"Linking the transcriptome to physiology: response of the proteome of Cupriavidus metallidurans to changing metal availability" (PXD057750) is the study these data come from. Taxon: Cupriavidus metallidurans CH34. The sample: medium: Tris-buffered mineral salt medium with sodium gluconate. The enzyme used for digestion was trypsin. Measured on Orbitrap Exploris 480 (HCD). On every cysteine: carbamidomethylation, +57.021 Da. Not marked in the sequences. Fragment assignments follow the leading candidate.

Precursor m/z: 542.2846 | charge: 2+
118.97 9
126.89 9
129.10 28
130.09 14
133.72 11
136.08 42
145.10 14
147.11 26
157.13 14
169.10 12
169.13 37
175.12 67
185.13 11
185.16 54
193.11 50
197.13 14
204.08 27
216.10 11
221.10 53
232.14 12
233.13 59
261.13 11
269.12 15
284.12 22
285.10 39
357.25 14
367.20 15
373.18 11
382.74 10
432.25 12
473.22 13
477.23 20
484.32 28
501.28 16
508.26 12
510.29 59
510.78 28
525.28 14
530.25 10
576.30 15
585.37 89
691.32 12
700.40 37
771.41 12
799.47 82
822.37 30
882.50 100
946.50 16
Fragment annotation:
ion	m/z
y1	175.12
y4	484.32
y5	585.37
y6	700.40
y7	799.47
y8	946.50
b2	285.10
y8-CH4SO	882.50
b2-CH4SO	221.10
parent-CH4SO²⁺	510.29
First choice: HM(ox)VDTPVLR, probability 0.99
Modified residues: oxidation on M2 | Elemental formula: C46H78N14O14S | Calculated mass: 1082.5543 Da | Error: +0.4 ppm | Intensity explained: 43% | Bond coverage: 6 of 8 | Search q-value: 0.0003 | Protein match: D-isomer specific 2-hydroxyacid dehydrogenase, NAD-binding (Rmet_5796, Q1LB21) | Location: 233-241 | Species: Cupriavidus metallidurans | Precursor neutral mass: 1082.555 Da